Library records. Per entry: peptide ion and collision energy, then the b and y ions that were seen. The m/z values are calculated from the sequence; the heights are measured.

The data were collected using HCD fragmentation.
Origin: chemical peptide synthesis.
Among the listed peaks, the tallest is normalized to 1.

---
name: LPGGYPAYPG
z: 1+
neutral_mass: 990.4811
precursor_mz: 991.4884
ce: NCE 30
masses: [173.092, 211.144, 325.187, 336.155, 488.250, 504.245, 585.303, 656.340, 667.309, 819.404, 878.404]
heights: [0.560, 0.140, 0.180, 0.680, 1.000, 0.850, 0.070, 0.750, 0.050, 0.960, 0.150]
ann: ["y(2)", "b(2)", "b(4)", "y(3)", "b(5)", "y(5)", "b(6)", "b(7)", "y(6)", "b(8)", "y(9)"]

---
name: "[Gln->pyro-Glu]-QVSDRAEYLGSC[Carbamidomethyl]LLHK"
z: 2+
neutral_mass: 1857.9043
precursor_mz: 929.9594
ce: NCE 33
masses: [147.113, 284.172, 397.256, 466.709, 510.340, 523.251, 551.762, 569.268, 595.278, 640.305, 723.880, 757.403, 769.348, 814.424, 856.907, 927.508, 932.411, 1045.495, 1090.571, 1102.516, 1189.548, 1219.614, 1290.651, 1349.579, 1462.663, 1575.747]
heights: [0.170, 1.000, 0.190, 0.080, 0.060, 0.090, 0.080, 0.110, 0.070, 0.030, 0.070, 0.030, 0.230, 0.080, 0.090, 0.060, 0.250, 0.190, 0.060, 0.110, 0.150, 0.030, 0.120, 0.240, 0.290, 0.440]
ann: ["y(1)", "y(2)", "y(3)", "b(8)(2+)", "y(4)", "b(9)(2+)", "b(10)(2+)", "b(5)", "b(11)(2+)", "b(6)", "y(12)(2+)", "y(6)", "b(7)", "y(7)", "b(15)(2+)", "y(8)", "b(8)", "b(9)", "y(9)", "b(10)", "b(11)", "y(10)", "y(11)", "b(12)", "b(13)", "b(14)"]

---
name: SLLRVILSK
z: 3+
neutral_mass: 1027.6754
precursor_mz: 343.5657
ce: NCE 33
masses: [147.113, 201.123, 234.145, 235.658, 347.229, 358.245, 414.787, 460.313, 470.309, 471.329, 559.381, 569.377, 682.461, 715.482, 795.545]
heights: [1.000, 0.970, 0.870, 0.050, 0.230, 0.080, 0.480, 0.060, 0.330, 0.150, 0.050, 0.140, 0.300, 0.050, 0.040]
ann: ["y(1)", "b(2)", "y(2)", "b(4)(2+)", "y(3)", "y(6)(2+)", "y(7)(2+)", "y(4)", "b(4)", "y(8)(2+)", "y(5)", "b(5)", "b(6)", "y(6)", "b(7)"]

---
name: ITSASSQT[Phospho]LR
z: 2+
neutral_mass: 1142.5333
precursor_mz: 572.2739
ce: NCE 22
masses: [175.119, 215.139, 288.203, 373.208, 386.173, 460.240, 465.208, 515.732, 684.308, 771.340, 842.377, 929.409, 1030.456]
heights: [0.080, 0.510, 0.070, 0.070, 0.040, 0.050, 0.210, 0.220, 0.170, 0.370, 0.180, 1.000, 0.200]
ann: ["y(1)", "b(2)", "y(2)", "b(4)", "y(6)(2+)", "b(5)", "y(8)(2+)", "y(9)(2+)", "y(5)", "y(6)", "y(7)", "y(8)", "y(9)"]